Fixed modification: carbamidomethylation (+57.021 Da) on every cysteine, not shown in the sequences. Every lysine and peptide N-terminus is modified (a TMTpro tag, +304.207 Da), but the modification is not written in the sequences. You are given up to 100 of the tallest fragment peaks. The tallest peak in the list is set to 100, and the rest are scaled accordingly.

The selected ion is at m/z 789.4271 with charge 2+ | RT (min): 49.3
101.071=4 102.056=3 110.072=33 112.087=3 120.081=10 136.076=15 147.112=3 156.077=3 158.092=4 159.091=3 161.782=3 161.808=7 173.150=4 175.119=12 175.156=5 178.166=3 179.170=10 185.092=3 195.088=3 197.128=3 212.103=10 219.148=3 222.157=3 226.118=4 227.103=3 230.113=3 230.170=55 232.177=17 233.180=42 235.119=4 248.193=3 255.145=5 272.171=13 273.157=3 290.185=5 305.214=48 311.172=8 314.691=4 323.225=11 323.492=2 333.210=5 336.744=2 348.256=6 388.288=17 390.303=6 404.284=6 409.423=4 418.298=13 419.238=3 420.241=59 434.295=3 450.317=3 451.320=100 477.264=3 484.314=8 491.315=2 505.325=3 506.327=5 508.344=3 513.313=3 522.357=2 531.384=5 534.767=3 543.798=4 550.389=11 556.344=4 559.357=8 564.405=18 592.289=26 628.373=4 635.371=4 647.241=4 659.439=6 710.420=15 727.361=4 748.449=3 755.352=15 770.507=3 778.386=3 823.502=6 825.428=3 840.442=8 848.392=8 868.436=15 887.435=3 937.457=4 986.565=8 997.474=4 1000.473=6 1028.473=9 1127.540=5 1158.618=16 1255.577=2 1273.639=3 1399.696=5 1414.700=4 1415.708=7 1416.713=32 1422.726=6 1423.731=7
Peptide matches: {"N[Deamidated]GDYLCVK": "99%"}
PTMs: deamidation on N1
Molecular formula: C57[13C]14H114N12[15N]4O21S
Calculated mass: 1576.8416 Da
Intensity explained: 40%
Taxon: Homo sapiens
Order taken from the database: none
Interpreted peaks: {"136.076": "Y immonium", "305.214": "intact tag", "420.241": "b1", "434.295": "y1-NH3", "451.320": "y1", "477.264": "b2", "550.389": "y2", "592.289": "b3", "710.420": "y3", "727.361": "a4", "755.352": "b4", "823.502": "y4", "840.442": "a5", "868.436": "b5", "986.565": "y5", "1000.473": "a6", "1028.473": "b6", "1127.540": "b7", "1158.618": "y7"}

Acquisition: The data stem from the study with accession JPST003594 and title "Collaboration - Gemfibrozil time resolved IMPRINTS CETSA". The sample originates from Homo sapiens. Sample conditions: strain: PC3; fraction: 8. Enzyme: trypsin. The instrument in this experiment was Q Exactive; ions were fragmented by HCD.